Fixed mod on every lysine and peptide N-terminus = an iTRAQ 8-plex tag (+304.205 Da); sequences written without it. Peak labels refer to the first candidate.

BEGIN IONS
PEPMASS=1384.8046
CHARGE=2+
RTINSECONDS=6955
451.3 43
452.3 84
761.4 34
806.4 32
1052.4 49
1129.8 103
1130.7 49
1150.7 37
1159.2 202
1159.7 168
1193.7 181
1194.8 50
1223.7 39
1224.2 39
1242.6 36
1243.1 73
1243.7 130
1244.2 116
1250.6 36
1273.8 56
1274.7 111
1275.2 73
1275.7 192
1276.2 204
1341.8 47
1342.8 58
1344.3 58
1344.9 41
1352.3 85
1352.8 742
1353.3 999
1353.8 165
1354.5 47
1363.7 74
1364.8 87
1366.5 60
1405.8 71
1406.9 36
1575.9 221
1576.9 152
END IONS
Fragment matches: y1 = 451.3, b1 = 452.3, b4 = 761.4, y15 2+ = 1159.2, b5 = 1193.7, b5 M+1 = 1194.8, y8 = 1250.6, b6-NH3 = 1273.8, y9 = 1363.7, b7 = 1405.8, b7 M+1 = 1406.9, y11 = 1575.9, y11 M+1 = 1576.9
Peptide candidates:
  M(ox)PVIKPDIANWELSVK (prob. 0.90)
Monoisotopic mass: 2767.6074 Da; Explained intensity: 24%; Backbone bonds with an ion: 6 of 15; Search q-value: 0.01; Organism: Homo sapiens; Observed mass: 2767.595 Da

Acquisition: The sample comes from Homo sapiens. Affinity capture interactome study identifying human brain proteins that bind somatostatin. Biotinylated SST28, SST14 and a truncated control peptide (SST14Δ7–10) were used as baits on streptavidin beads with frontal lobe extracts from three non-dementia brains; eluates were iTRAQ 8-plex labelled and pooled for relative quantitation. Recorded for this sample: material: brain frontal lobe extract; clinical group: non-dementia postmortem; extract: streptavidin affinity capture eluate with biotinylated somatostatin peptide baits; mixed baits: SST28, SST14, SST14Δ7–10 control. Digestion: trypsin. Acquired on Orbitrap Fusion ETD with CID. Expect fragment mass errors of up to 0.5 m/z.